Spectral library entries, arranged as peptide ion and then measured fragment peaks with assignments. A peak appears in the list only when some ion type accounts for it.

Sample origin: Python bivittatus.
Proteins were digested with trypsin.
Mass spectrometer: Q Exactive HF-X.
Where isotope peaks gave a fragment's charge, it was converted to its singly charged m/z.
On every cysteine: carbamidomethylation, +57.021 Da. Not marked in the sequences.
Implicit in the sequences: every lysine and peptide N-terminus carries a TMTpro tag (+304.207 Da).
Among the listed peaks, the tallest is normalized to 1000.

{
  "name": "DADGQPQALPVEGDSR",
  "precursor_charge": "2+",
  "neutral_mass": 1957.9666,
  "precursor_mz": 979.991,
  "peakList": [[1958.9731,1000,"p"],[262.1508,466,"y2"],[791.3852,329,"b5"],[1353.6753,300,"y13"],[1168.5953,271,"y11"],[759.3631,265,"y7"],[606.3053,222,"b3"],[420.2411,153,"b1"],[1200.6176,133,"b9"],[1539.7391,125,"y15"],[1087.5334,122,"b8"],[434.1992,93,"y4"],[763.3906,76,"a5"],[1016.4958,67,"b7"],[872.4473,63,"y8"],[663.3265,50,"b4"],[943.4841,50,"y9"],[175.1188,41,"y1"],[491.2781,38,"b2"],[1697.8303,35,"b14"],[742.3363,34,"y7-17"],[563.2417,28,"y5"],[297.1555,26,"int PQA"],[1468.7017,26,"y14"],[305.2142,22,"whole tag"],[498.2192,20,"int PVEGD"],[226.1184,20,"int QP"],[410.2397,16,"int PQAL"],[158.0923,15,"y1-17"],[1279.6277,15,"y12-17"],[1172.6219,14,"a9"],[1059.5387,14,"a8"],[1296.6536,14,"y12"],[326.1706,13,"int PVE"],[773.3743,12,"b5-18"],[1071.5430,12,"y10"],[1151.5684,11,"y11-17"],[1336.6534,11,"y13-17"],[463.2836,10,"a2"],[988.5012,10,"a7"],[112.0872,10,"R-17 immonium"]]
}
Match probability: 99%